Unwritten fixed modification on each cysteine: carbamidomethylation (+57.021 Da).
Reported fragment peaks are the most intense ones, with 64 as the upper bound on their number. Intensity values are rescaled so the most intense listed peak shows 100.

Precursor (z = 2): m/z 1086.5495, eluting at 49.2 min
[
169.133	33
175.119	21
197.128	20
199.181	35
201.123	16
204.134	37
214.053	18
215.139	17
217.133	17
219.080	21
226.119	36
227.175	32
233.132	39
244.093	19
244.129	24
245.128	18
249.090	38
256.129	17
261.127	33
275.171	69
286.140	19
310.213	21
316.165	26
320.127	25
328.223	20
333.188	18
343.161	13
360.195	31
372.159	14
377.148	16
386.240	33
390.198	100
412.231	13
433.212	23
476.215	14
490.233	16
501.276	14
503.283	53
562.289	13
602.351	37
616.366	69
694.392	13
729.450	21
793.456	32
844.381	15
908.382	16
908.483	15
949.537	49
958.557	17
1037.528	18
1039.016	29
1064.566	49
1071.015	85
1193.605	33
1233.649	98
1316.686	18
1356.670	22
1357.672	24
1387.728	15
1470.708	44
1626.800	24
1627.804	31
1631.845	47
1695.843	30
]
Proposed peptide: ILTM(ox)AGVNYEN(deam)GYILIDAGK - very high
Modifications: oxidation on M4 and deamidation on N11 | Elemental formula: C97H154N22O32S | Matched intensity: 43% | Cleavages seen: 14 of 19 | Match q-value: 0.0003 | Protein's organism: Acetivibrio thermocellus
Labelled peaks:
m/z 390.198: y4
m/z 616.366: y6
m/z 275.171: y3
m/z 503.283: y5
m/z 1064.566: y10
m/z 949.537: y9
m/z 1470.708: y13
m/z 204.134: y2
m/z 199.181: a2
m/z 1193.605: y11
m/z 227.175: b2
m/z 1627.804: y15 iso1
m/z 320.127: internal TM(ox)A
m/z 1626.800: y15
m/z 1357.672: y12 iso1
m/z 433.212: internal LTM(ox)A
m/z 1356.670: y12
m/z 729.450: y7
m/z 310.213: b3-H2O
m/z 328.223: b3
m/z 244.093: internal DAG
m/z 377.148: internal TM(ox)AG

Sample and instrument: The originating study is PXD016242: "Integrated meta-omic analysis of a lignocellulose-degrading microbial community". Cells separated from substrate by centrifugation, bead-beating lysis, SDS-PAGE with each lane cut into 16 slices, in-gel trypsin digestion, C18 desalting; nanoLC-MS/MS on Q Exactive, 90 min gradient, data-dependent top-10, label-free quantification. Sample conditions: organism: SEM1b microbial consortium (Ruminiclostridium thermocellum, Coprothermobacter proteolyticus, Methanothermobacter thermautotrophicus and others); material: cells from culture; medium: spruce cellulose medium; time: 23 h. The protein sample was treated with trypsin for digestion. Precursors were fragmented using HCD; instrument: Q Exactive.